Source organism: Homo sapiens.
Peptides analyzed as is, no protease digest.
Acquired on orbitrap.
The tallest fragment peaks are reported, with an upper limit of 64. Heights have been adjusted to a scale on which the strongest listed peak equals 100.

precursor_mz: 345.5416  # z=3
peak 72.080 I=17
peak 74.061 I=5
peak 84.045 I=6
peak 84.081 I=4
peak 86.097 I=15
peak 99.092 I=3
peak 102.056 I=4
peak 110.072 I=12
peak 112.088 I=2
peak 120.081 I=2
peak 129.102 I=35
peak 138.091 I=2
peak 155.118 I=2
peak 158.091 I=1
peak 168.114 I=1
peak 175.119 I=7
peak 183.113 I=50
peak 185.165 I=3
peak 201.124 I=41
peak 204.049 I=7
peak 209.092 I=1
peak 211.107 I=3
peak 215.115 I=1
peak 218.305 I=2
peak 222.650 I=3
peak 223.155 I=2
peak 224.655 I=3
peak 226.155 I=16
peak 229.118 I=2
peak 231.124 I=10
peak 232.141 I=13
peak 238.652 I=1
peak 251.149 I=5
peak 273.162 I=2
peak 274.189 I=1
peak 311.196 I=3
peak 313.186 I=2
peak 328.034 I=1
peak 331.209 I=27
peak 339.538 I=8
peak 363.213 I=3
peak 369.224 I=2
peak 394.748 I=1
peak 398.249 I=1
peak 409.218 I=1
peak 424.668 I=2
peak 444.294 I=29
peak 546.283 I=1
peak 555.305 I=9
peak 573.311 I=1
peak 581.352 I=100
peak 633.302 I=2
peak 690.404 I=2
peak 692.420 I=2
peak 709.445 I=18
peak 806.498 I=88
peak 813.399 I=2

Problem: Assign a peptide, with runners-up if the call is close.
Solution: EVPKHLVGR
Posterior probability: 99%
Not ruled out: nothing close

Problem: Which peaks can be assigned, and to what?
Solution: y1 at 175.119; y2 at 232.141; y3 at 331.209; y4 at 444.294; y4^2 at 222.650; y5 at 581.352; y6 at 709.445; y7 at 806.498; b2 at 229.118; y1-NH3 at 158.091; y2-NH3 at 215.115; y6-NH3 at 692.420; b2-H2O at 211.107; b5-H2O at 573.311; a1 at 102.056; a2 at 201.124; parent-H2O^3 at 339.538; internal HL-CO at 223.155; internal PK at 226.155; internal HL at 251.149; internal PKH at 363.213; immonium V at 72.080; immonium E-H2O at 84.045; immonium K-NH3 at 84.081; immonium L/I at 86.097; immonium H at 110.072; immonium R-NH3 at 112.088

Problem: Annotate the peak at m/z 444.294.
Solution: That peak, m/z 444.294, is y4: the last 4 residues (LVGR), charge 1+.

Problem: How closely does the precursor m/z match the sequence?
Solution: The error is -0.3 ppm relative to the theoretical m/z of 345.5417.

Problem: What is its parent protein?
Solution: A-kinase anchor protein 1, mitochondrial (AKAP1, Q92667), residues 613 to 621.

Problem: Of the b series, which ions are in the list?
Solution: b2.